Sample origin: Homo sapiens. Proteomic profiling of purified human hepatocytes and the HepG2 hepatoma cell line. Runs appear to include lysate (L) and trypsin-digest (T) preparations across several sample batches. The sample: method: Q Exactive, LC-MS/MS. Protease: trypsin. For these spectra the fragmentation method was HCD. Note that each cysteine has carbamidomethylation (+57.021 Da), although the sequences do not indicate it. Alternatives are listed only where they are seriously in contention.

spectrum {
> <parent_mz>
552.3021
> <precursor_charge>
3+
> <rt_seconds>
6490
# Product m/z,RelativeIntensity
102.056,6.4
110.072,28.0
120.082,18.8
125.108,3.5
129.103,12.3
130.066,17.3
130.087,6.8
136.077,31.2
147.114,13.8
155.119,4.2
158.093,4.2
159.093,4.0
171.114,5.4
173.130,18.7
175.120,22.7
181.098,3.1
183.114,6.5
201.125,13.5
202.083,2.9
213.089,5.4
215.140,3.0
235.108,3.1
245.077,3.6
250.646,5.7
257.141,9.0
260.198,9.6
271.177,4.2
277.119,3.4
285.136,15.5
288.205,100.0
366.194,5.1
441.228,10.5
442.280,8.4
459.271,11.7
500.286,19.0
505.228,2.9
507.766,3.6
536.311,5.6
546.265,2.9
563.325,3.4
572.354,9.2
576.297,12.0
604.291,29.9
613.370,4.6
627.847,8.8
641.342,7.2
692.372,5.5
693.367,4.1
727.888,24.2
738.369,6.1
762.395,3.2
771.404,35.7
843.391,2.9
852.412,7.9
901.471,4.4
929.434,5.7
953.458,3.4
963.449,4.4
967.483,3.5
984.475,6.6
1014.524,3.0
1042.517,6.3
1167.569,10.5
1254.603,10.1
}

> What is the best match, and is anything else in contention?
LSAEERDQLLPN(deam)LR
Confidence: almost certain, 99%

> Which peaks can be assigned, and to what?
- imm E, 102.056
- y1-NH3, 158.093
- a2, 173.130
- y1, 175.120
- b2-H2O, 183.114
- b2, 201.125
- int(PN(deam)), 213.089
- y4^2, 250.646
- y2-NH3, 271.177
- y2, 288.205
- y4, 500.286
- y9^2, 563.325
- y5, 613.370
- y10^2, 627.847
- y11^2, 692.372
- y12^2, 727.888
- y13-H2O^2, 762.395
- y13^2, 771.404
- b8, 929.434
- a9, 1014.524
- b9, 1042.517

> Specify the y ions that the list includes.
y1, y2, y4, y5, y9, y10, y11, y12 and y13.

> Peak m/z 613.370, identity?
Assignment for m/z 613.370: y5, i.e. the last 5 residues (LPNLR), charge 1+.

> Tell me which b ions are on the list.
b2, b8 and b9.